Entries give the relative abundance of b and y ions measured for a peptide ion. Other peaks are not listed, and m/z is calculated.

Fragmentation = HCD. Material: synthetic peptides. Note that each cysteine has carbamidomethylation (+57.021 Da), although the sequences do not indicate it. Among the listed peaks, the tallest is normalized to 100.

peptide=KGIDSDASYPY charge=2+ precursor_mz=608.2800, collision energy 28
279.134 100% = y2
414.235 1% = b4
442.197 3% = y3
616.294 1% = b6
687.331 3% = b7
774.363 11% = b8
937.426 73% = b9

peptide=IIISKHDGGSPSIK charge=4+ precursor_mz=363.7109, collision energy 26
147.113 100% = y1
222.644 79% = y4++
227.175 71% = b2
260.197 36% = y2
347.229 86% = y3
409.223 14% = y12+++
444.282 57% = y4
449.225 36% = y9++
504.777 21% = b10++
556.788 64% = y11++
645.357 14% = y7
760.384 21% = y8
897.442 14% = y9

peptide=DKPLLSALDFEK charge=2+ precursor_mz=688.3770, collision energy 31
147.113 16% = y1
244.129 24% = b2
276.155 5% = y2
341.182 3% = b3
423.224 16% = y3
454.266 3% = b4
538.251 11% = y4
566.816 48% = y10++
630.864 10% = y11++
651.335 12% = y5
654.382 2% = b6
722.372 16% = y6
725.419 1% = b7
809.404 56% = y7
838.503 2% = b8
922.488 54% = y8
953.530 4% = b9
1035.572 23% = y9
1100.599 1% = b10
1132.625 100% = y10
1229.641 2% = b11

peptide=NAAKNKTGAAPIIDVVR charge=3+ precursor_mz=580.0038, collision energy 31
175.119 23% = y1
186.087 32% = b2
257.124 11% = b3
274.187 3% = y2
301.187 2% = y5++
314.182 2% = b6++
364.706 3% = b7++
373.256 20% = y3
406.255 86% = y7++
428.735 2% = b9++
464.254 10% = b10++
488.283 29% = y4
499.262 5% = b5
512.780 6% = b11++
569.322 6% = b12++
601.367 74% = y5
625.864 2% = b13++
627.357 5% = b6
677.396 7% = y13++
683.378 9% = b14++
714.451 28% = y6
728.405 3% = b7
732.912 3% = b15++
741.444 10% = y14++
776.962 20% = y15++
785.426 3% = b8
811.504 100% = y7
856.464 5% = b9
882.541 9% = y8
927.501 18% = b10
953.578 4% = y9
1010.599 10% = y10
1111.647 5% = y11

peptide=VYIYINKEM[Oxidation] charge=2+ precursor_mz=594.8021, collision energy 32
166.053 28% = y1
263.139 100% = b2
295.096 4% = y2
376.223 17% = b3
423.191 23% = y3
537.234 42% = y4
539.286 3% = b4
650.318 40% = y5
813.381 61% = y6
926.465 27% = y7
1089.529 4% = y8

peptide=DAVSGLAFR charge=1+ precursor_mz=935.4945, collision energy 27
175.119 22% = y1
286.140 3% = b3
322.187 3% = y2
373.172 1% = b4
393.224 3% = y3
430.193 5% = b5
506.309 2% = y4
543.277 10% = b6
563.330 4% = y5
614.314 11% = b7
650.362 4% = y6
749.430 2% = y7
761.383 3% = b8
820.468 100% = y8

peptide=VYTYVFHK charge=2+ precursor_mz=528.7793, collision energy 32
147.113 6% = y1
263.139 32% = b2
284.172 36% = y2
347.190 2% = y5++
364.187 14% = b3
397.713 5% = y6++
431.240 29% = y3
479.245 7% = y7++
527.250 2% = b4
530.309 20% = y4
693.372 30% = y5
794.420 100% = y6
957.483 27% = y7

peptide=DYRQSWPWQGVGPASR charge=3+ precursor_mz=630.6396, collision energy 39
175.119 36% = y1
215.624 4% = y4++
244.135 5% = y5++
262.151 4% = y2
333.188 6% = y3
386.209 3% = y8++
430.241 22% = y4
435.199 15% = b3
467.214 3% = b7++
487.262 55% = y5
560.254 3% = b8++
563.257 10% = b4
586.331 16% = y6
643.352 100% = y7
650.289 25% = b5
771.411 47% = y8
836.369 51% = b6
957.490 16% = y9
1054.543 9% = y10
1119.501 5% = b8
1304.581 4% = b10

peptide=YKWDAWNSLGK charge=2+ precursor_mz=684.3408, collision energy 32
147.113 8% = y1
204.134 34% = y2
292.166 58% = b2
317.218 13% = y3
404.250 23% = y4
478.245 25% = b3
518.293 26% = y5
593.272 6% = b4
602.809 33% = y10++
664.309 3% = b5
704.373 21% = y6
775.410 31% = y7
850.388 2% = b6
890.437 44% = y8
1051.463 2% = b8
1076.516 100% = y9
1164.547 2% = b9
1204.611 2% = y10

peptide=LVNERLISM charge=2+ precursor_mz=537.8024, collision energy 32
150.058 20% = y1
213.160 12% = b2
237.090 28% = y2
327.203 1% = b3
456.245 2% = b4
612.346 10% = b5
619.360 6% = y5
725.430 16% = b6
748.402 7% = y6
838.515 19% = b7
862.445 100% = y7
925.547 5% = b8
961.514 17% = y8

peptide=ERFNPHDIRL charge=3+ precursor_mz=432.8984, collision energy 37
132.102 5% = y1
274.135 2% = b4++
286.151 23% = b2
288.203 71% = y2
327.190 19% = y5++
375.716 6% = y6++
391.191 2% = b6++
401.287 80% = y3
433.219 15% = b3
448.704 8% = b7++
505.246 2% = b8++
516.314 41% = y4
547.262 100% = b4
644.315 7% = b5
653.373 17% = y5
750.426 4% = y6

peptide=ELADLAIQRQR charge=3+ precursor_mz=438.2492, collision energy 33
175.119 13% = y1
243.134 3% = b2
294.172 2% = y4++
303.178 4% = y2
350.714 10% = y5++
386.233 34% = y6++
442.775 97% = y7++
500.288 66% = y8++
505.785 1% = b9++
535.807 100% = y9++
587.337 2% = y4
592.349 7% = y10++
700.421 2% = y5
771.458 1% = y6

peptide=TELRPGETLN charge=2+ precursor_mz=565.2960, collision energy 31
133.061 100% = y1
231.098 30% = b2
246.145 16% = y2
344.182 3% = b3
347.193 2% = y3
392.203 5% = b7++
442.727 15% = b8++
499.269 6% = b9++
500.283 37% = b4
630.309 14% = y6
654.357 12% = b6
783.400 39% = b7
786.410 10% = y7
884.447 80% = b8
899.495 27% = y8
997.531 53% = b9
1028.537 2% = y9

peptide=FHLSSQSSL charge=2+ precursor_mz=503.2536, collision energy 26
110.071 8% = immonium H
132.102 100% = y1
219.134 87% = y2
243.129 19% = b4++
285.135 35% = b2
306.166 20% = y3
350.674 12% = b6++
394.190 19% = b7++
398.219 27% = b3
485.251 57% = b4
572.283 19% = b5
787.373 56% = b7
874.405 49% = b8